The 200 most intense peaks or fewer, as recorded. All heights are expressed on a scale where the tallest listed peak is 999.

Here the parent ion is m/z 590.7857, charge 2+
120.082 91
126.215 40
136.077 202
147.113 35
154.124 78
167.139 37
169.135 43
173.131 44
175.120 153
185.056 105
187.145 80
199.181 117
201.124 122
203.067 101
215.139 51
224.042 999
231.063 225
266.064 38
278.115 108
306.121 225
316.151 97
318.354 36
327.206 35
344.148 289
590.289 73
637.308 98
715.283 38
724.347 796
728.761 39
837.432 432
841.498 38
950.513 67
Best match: DDLISWFER
Certainty: 0.99
Modified residues: none; Molecular formula: C54H77N13O17; Mass error: +0.7 ppm; Share of listed intensity explained: 51%; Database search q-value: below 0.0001; Species: Bacillus subtilis; Order not shown by the fragments: W6-E8
Explained peaks: F immonium 120.082 | int. IS-CO 173.131 | y1 175.120 | int. IS 201.124 | a2 203.067 | b2 231.063 | a3 316.151 | b3 344.148 | y4 637.308 | y5 724.347 | y6 837.432 | y7 950.513

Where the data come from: The sample comes from Bacillus subtilis subsp. subtilis str. 168. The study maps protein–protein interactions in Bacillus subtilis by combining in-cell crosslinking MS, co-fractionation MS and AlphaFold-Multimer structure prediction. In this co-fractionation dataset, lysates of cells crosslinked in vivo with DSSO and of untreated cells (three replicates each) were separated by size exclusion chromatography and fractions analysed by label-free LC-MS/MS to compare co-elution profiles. Sample conditions: strain: 168. Proteolysis: trypsin. The data come from Q Exactive.